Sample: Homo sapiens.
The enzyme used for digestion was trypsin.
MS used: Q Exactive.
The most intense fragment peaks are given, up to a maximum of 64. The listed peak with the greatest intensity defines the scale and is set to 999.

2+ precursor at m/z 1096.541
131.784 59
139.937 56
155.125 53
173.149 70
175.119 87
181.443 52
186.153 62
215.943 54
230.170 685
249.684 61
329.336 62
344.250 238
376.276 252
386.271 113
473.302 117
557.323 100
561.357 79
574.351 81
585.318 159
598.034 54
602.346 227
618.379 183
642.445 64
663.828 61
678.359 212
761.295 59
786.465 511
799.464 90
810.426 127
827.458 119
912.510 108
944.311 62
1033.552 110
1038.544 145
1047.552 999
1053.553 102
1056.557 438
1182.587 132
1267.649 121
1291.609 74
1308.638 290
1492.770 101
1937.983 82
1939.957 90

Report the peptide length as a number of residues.
Length: 16 residues.

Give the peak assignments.
cleaved tag 230.170, y1 376.276, b1 386.271, b2 473.302, y3 561.357, a3 574.351, b3-17 585.318, b3 602.346, y4 618.379, y6 786.465, a5 799.464, b5-17 810.426, b5 827.458, y8-98 912.510, precursor-98^2+ 1047.552, b7 1053.553, b8 1182.587, y11-98 1267.649, b10-98 1308.638, y13-98 1492.770

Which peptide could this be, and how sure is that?
[+229.1629]-RSEPQPEEGS[+79.9663]PAGGQK[+229.1629]
Probability correct: 99%

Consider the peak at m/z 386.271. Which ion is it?
Peak at m/z 386.271, assigned b1: the first residue (R), charge 1+.